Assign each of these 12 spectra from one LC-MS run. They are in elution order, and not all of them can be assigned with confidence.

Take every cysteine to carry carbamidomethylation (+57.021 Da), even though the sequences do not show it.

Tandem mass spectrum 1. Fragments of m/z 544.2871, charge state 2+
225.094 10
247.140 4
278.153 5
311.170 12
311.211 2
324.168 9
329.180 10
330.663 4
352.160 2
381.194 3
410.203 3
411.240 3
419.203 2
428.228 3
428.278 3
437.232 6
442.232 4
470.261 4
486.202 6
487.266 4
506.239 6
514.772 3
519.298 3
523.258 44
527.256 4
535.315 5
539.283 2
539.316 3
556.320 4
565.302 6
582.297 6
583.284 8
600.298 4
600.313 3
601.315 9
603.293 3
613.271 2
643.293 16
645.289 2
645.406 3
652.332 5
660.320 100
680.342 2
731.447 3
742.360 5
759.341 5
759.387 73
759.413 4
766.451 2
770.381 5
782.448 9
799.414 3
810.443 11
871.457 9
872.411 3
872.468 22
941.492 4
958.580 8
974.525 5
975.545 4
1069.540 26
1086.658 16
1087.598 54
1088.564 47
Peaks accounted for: 523.258 is y4, 660.320 is y5, 330.663 is y5^2, 759.387 is y6, 872.468 is y7, 487.266 is y8^2, 329.180 is b3, 565.302 is b5, 652.332 is b6, 799.414 is b7, 419.203 is y3-NH3, 506.239 is y4-NH3, 643.293 is y5-NH3, 742.360 is y6-NH3, 428.228 is y7-NH3^2, 311.170 is b3-H2O
ID: NTIVHSFNR [99%]
Modified residues: none
Backbone bonds with an ion: 7 of 8
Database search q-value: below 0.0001

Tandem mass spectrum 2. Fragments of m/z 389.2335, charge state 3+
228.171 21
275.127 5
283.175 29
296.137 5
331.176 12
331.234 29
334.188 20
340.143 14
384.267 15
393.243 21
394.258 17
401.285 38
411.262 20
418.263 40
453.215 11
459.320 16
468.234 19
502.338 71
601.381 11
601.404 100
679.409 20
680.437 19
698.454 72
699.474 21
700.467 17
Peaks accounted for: 401.285 is y3, 502.338 is y4, 601.404 is y5, 698.454 is y6, 418.263 is y7^2, 331.176 is b3, 468.234 is b4, 384.267 is y3-NH3, 680.437 is y6-H2O, 334.188 is internal HPV, 340.143 is internal AMH, 411.262 is internal PVTI
ID: KAMHPVTILR [99%]
Modified residues: none
Backbone bonds with an ion: 5 of 9
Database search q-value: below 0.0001
Source protein: FAD-binding oxidoreductase (SAMN05444388_102371, A0A1M5J458)
Location: 958-967

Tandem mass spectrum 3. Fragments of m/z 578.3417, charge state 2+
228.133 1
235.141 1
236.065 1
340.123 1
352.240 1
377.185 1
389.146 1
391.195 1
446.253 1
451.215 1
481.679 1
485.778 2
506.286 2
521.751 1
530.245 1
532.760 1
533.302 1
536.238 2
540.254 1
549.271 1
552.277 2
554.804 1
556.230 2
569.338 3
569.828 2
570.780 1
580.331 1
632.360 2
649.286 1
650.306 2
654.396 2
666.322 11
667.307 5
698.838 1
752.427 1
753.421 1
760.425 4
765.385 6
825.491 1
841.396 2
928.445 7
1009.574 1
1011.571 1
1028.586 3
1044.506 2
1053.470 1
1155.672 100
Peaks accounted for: 533.302 is y5, 632.360 is y6, 760.425 is y7, 485.778 is y9^2, 752.427 is b7, 1009.574 is b10, 569.338 is parent-H2O^2, 569.828 is parent-NH3^2, 1155.672 is parent
ID: KGPLQVEVSAK [90%]
Modified residues: none
Backbone bonds with an ion: 6 of 10
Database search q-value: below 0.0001
Source protein: SusC-like TonB-dependent receptor (Fjoh_2020, A5FIC3)
Location: 236-246

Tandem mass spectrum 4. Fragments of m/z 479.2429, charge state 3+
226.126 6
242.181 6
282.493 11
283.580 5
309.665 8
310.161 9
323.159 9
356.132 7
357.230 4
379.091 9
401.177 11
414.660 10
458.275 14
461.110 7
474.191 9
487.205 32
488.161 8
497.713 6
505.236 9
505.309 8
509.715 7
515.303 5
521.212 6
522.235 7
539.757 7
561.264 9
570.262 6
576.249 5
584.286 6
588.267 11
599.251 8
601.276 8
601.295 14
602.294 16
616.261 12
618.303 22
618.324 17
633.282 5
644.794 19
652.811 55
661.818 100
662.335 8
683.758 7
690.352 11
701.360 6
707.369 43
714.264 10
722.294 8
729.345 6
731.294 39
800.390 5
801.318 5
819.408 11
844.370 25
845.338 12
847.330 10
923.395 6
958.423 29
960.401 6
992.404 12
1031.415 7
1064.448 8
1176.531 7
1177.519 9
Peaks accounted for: 707.369 is y6, 618.303 is y10^2, 661.818 is y11^2, 357.230 is b3, 601.295 is b5, 729.345 is b6, 844.370 is b7, 958.423 is b8, 1176.531 is b10, 690.352 is y6-NH3, 652.811 is y11-H2O^2, 701.360 is a6, 401.177 is internal RED, 488.161 is internal EDQD
ID: ISREDQDNFALK [99%]
Modified residues: none
Backbone bonds with an ion: 8 of 11
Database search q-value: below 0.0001

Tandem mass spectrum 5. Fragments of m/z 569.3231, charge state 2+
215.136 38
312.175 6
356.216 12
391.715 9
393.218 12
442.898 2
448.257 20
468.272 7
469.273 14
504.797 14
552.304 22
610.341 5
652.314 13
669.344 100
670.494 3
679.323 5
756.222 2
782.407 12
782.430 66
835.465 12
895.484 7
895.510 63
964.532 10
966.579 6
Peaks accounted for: 312.175 is y2, 468.272 is y4, 669.344 is y6, 782.430 is y7, 391.715 is y7^2, 895.510 is y8, 448.257 is y8^2, 504.797 is y9^2, 356.216 is b3, 652.314 is y6-NH3, 215.136 is a2
ID: EILLSNGVHR [99%]
Modified residues: none
Backbone bonds with an ion: 6 of 9
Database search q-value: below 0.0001
Source protein: Probable nicotinate-nucleotide pyrophosphorylase [carboxylating] (Fjoh_3488, A5FE64)
Location: 211-220

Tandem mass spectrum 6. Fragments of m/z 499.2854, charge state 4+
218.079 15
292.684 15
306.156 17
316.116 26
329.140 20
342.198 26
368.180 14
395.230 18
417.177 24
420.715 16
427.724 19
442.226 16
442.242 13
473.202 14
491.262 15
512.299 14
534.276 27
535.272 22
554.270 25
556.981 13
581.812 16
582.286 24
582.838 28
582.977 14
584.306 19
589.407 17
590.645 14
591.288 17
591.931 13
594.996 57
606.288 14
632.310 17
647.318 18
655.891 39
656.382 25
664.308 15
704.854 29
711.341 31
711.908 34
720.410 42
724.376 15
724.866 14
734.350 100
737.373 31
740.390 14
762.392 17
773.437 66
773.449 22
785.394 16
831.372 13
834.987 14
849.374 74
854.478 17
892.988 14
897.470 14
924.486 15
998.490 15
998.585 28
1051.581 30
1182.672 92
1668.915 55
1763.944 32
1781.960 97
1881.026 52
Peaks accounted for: 773.437 is y7, 998.585 is y9, 1182.672 is y11, 655.891 is y12^2, 720.410 is y13^2, 1781.960 is y16, 1881.026 is y17, 442.226 is b4, 292.684 is y5-NH3^2, 582.838 is y11-H2O^2, 1763.944 is y16-H2O, 342.198 is internal EVL, 582.286 is internal PSPKGD
ID: IVNDLEKPSPKGDEVLLK [90%]
Modified residues: none
Backbone bonds with an ion: 8 of 17
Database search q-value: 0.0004
Source protein: alcohol dehydrogenase (SAMN05444388_11243, A0A1M5TUD4)
Location: 14-31

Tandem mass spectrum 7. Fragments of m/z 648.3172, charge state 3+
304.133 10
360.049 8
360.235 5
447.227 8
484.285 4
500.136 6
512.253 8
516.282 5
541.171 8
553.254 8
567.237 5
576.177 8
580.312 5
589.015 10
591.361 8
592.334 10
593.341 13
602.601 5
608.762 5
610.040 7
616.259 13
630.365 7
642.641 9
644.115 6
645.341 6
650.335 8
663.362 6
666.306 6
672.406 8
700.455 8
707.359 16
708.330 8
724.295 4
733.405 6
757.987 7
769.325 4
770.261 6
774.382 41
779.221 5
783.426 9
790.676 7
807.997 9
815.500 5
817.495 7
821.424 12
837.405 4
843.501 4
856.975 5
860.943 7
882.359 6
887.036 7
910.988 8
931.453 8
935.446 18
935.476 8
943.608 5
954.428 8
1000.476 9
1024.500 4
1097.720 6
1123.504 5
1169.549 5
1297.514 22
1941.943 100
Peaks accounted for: 360.235 is y3, 592.334 is y5, 707.359 is y6, 935.476 is y8, 1169.549 is y10, 645.341 is b5, 774.382 is b6, 1123.504 is b9, 553.254 is b9-H2O^2, 642.641 is parent-NH3^3
ID: RPEVYEFSDIDMTGKR [90%]
Modified residues: none
Backbone bonds with an ion: 7 of 15
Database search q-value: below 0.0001

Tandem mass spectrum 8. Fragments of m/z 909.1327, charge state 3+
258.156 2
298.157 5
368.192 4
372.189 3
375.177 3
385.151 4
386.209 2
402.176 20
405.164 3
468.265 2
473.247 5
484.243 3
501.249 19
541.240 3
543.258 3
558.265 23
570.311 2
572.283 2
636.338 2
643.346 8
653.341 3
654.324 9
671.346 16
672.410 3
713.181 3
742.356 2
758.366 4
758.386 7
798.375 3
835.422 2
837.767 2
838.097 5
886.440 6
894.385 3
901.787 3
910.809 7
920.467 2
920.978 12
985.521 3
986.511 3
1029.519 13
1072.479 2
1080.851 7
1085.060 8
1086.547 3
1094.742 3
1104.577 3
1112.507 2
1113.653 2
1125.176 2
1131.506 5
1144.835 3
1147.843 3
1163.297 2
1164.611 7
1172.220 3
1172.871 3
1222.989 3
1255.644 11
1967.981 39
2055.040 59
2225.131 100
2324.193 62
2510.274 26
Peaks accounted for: 920.467 is y16^2, 1967.981 is y18, 2055.040 is y19, 2225.131 is y21, 2324.193 is y22, 2510.274 is y23, 1255.644 is y23^2, 402.176 is b3, 501.249 is b4, 558.265 is b5, 671.346 is b6, 758.386 is b7, 886.440 is b9, 372.189 is y3-H2O, 385.151 is b3-NH3, 541.240 is b5-NH3, 653.341 is b6-H2O, 654.324 is b6-NH3, 798.375 is b8-NH3, 473.247 is a4
ID: SQWVGISGAPETQSFSIHGPLRNEK [90%]
Modified residues: none
Backbone bonds with an ion: 7 of 24
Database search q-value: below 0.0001
Source protein: Type IX secretion system membrane protein, PorP/SprF family (SAMN05444388_10499, A0A1M5M9Y4)
Location: 60-84

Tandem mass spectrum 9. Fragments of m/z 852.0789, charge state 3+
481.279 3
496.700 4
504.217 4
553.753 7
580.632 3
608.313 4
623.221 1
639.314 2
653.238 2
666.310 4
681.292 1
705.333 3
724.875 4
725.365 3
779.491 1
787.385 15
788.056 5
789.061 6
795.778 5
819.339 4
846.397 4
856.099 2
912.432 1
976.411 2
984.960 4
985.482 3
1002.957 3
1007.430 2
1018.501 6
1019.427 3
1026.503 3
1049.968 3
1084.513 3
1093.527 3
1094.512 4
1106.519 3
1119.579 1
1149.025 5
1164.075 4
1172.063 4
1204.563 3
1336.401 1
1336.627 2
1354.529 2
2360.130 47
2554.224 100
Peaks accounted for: 724.875 is y13^2, 2360.130 is y22, 787.385 is y22^3, 705.333 is b7, 1007.430 is b10, 504.217 is b10^2, 1106.519 is b11, 553.753 is b11^2, 1204.563 is b23^2, 1172.063 is y22-NH3^2, 846.397 is parent-NH3^3, 2554.224 is parent
ID: GHPIDANGNMVIGCDSHTTFLGLK [60%] or something unlisted [40%]

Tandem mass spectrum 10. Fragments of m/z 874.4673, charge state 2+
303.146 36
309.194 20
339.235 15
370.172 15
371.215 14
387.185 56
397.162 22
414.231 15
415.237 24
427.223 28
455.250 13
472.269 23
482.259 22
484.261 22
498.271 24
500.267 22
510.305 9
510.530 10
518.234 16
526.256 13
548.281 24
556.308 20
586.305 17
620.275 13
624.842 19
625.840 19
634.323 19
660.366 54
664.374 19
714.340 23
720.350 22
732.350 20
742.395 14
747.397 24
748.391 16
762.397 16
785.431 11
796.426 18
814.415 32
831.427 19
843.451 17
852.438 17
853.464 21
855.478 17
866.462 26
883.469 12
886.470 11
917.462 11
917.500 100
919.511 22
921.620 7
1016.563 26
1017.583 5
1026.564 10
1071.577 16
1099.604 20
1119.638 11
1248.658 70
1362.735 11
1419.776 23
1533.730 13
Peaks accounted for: 660.366 is y6, 747.397 is y7, 917.500 is y9, 1016.563 is y10, 1248.658 is y12, 387.185 is b4, 500.267 is b5, 732.350 is b7, 831.427 is b8, 843.451 is y8-NH3, 1099.604 is y11-H2O, 482.259 is b5-H2O, 714.340 is b7-H2O, 415.237 is internal IGLM
ID: TDIGLMTVGLSLGNTQK [90%]
Modified residues: none
Backbone bonds with an ion: 6 of 16
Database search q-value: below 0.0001
Source protein: Outer membrane cobalamin receptor protein (SAMN05444388_102490, A0A1M5JE59)
Location: 232-248

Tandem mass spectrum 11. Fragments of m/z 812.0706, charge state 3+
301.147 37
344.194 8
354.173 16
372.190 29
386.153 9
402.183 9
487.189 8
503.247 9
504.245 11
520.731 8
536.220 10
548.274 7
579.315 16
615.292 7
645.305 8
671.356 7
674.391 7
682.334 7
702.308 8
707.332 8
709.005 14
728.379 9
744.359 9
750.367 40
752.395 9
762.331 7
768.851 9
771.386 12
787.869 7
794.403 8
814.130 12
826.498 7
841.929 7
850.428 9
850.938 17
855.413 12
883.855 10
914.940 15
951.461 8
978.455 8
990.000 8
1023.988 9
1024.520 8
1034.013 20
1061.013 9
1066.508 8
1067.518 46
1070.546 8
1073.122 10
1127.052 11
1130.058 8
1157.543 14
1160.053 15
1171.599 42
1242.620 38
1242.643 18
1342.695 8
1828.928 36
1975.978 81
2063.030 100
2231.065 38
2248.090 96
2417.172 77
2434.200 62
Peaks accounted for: 579.315 is y5, 1171.599 is y10, 1242.620 is y11, 671.356 is y12^2, 728.379 is y13^2, 850.428 is y15^2, 1828.928 is y16, 914.940 is y16^2, 1975.978 is y17, 2063.030 is y18, 1067.518 is y19^2, 2248.090 is y20, 301.147 is b3, 372.190 is b4, 2231.065 is b20, 674.391 is y6-H2O, 841.929 is y15-NH3^2, 354.173 is b4-H2O, 344.194 is a4, 2434.200 is parent
ID: SVNASFELMNVAPMNHLIDFGK [99%]
Modified residues: none
Backbone bonds with an ion: 12 of 21
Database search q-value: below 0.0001
Source protein: DNA-binding transcriptional regulator, AcrR family (SAMN05444388_10345, A0A1M5KEN5)
Location: 188-209

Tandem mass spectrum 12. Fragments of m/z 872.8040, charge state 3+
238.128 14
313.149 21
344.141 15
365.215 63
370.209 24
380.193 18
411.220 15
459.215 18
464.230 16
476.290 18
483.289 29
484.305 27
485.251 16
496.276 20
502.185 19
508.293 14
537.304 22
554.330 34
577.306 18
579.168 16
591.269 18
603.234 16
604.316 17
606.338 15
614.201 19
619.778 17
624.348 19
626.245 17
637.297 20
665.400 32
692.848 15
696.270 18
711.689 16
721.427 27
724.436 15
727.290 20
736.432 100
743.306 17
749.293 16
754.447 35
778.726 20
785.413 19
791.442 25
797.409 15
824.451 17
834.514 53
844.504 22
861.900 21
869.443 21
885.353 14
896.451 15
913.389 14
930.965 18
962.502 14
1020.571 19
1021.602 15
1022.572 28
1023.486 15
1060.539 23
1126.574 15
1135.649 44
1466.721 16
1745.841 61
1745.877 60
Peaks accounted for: 365.215 is y3, 537.304 is y5, 721.427 is y7, 834.514 is y8, 1020.571 is y10, 370.209 is b3, 483.289 is b4, 554.330 is b5, 754.447 is b7, 736.432 is b7-H2O, 824.451 is b8-NH3, 1466.721 is b14-NH3
ID: IQQIASISANNDEVIGELIATAFAK [90%]
Modified residues: none
Backbone bonds with an ion: 9 of 24
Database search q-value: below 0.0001
Source protein: Chaperonin GroEL (groEL, A5FIV1)
Location: 144-168

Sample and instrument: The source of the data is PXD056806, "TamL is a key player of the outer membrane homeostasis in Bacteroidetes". Organism: Flavobacterium johnsoniae. Experimental condition: medium: CYE medium. Protease for the digest: trypsin. Spectra from timsTOF Pro.